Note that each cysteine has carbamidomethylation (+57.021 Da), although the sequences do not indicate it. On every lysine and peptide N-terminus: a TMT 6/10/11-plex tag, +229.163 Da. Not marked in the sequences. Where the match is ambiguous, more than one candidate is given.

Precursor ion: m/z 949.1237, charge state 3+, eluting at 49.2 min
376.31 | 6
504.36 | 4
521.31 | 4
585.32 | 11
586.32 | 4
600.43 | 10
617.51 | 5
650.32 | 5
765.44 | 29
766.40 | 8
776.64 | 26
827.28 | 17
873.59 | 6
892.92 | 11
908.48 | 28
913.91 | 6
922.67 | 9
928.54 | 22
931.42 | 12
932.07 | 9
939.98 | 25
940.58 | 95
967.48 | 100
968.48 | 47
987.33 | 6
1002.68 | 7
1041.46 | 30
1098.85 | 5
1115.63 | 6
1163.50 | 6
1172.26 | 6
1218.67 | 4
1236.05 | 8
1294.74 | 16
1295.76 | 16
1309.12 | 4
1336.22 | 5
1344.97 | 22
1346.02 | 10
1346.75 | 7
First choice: YQEDSDPERSDYEEQQLQK 99%
Molecular formula: C115[13C]8H187N29[15N]2O46
Calculated monoisotopic mass: 2844.3456 Da
Share of listed intensity explained: 58%
Organism: Homo sapiens
Stretches of unproven order: Y1-Q2, S5-D6, P7-E8, R9-D11, Y12-E13, L17-Q18
Ions assigned: 376.31 -> y1; 521.31 -> b2; 600.43 -> y3-17; 617.51 -> y3; 650.32 -> b3; 765.44 -> b4; 766.40 -> b4 isotope; 776.64 -> b11^2+; 827.28 -> y11^2+; 873.59 -> y5; 922.67 -> b13^2+; 939.98 -> y13^2+; 967.48 -> b6; 968.48 -> b6 isotope; 1002.68 -> y6; 1041.46 -> y15^2+; 1098.85 -> y16^2+; 1236.05 -> b18^2+; 1294.74 -> y8; 1295.76 -> y8 isotope

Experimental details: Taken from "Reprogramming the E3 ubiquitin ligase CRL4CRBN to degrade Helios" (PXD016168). Species sampled: Homo sapiens. The sample: run type: fraction series; strain: Jurkat; material: cells; health: T-cell acute lymphoblastic leukemia cell line; time: 4 hours; tmt channels: vehicle (DMSO) x3, ALV1 1 µM, ALV2 1 µM; fraction: 21. The digestion used trypsin. Spectra from Orbitrap Fusion Lumos, fragmentation method CID. The fragment scans are low resolution (about ±0.5 m/z).